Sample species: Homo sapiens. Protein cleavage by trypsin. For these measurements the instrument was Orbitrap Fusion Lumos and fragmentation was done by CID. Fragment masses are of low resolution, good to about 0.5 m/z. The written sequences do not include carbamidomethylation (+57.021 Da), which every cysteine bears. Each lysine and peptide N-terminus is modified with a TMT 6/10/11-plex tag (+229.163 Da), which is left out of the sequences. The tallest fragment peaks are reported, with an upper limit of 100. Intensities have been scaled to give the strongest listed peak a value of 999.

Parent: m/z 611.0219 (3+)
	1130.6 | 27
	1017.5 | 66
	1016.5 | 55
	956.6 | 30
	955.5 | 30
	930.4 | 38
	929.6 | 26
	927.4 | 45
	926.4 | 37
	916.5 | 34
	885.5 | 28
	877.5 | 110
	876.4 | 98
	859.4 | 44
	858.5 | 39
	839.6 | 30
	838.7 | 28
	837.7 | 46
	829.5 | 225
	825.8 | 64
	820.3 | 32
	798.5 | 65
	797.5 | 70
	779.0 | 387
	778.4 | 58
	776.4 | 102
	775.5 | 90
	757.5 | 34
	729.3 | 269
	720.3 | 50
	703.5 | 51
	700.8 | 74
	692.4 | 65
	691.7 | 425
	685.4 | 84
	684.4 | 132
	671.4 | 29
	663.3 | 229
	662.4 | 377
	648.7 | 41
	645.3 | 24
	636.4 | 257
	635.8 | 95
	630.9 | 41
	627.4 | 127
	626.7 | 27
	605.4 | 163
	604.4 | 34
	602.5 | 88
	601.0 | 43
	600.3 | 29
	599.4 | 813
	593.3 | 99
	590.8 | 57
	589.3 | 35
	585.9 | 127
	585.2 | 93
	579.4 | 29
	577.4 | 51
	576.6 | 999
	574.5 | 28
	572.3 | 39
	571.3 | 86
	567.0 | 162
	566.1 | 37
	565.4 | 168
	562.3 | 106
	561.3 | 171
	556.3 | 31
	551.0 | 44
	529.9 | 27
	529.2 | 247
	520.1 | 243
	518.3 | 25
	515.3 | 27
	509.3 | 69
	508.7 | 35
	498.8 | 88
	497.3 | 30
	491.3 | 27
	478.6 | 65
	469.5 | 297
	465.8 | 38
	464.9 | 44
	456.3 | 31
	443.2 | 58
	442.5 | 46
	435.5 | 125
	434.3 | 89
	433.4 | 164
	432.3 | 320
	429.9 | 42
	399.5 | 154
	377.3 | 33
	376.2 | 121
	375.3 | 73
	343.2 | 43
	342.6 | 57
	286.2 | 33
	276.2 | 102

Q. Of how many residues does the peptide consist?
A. 15 residues.

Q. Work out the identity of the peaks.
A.
y2	276.2
y3	375.3
y4	432.3
y5	561.3
y6	662.4
y7	775.5
y8	876.4
y12++	630.9
b3	571.3
b4	684.4
b5	797.5
b7	955.5
b8++	529.2
b10++	635.8
y11-H2O++	565.4
b7-H2O++	469.5
b9-H2O++	576.6
b11-H2O++	691.7
prec-H2O+++	605.4
b3 iso1	572.3

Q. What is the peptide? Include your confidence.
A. QNVLLSATLTEGVTR
Probability: 0.99
Other possibilities: -

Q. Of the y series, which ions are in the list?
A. y2, y3, y4, y5, y6, y7, y8 and y12.

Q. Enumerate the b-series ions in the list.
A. b3, b4, b5, b7, b8 and b10.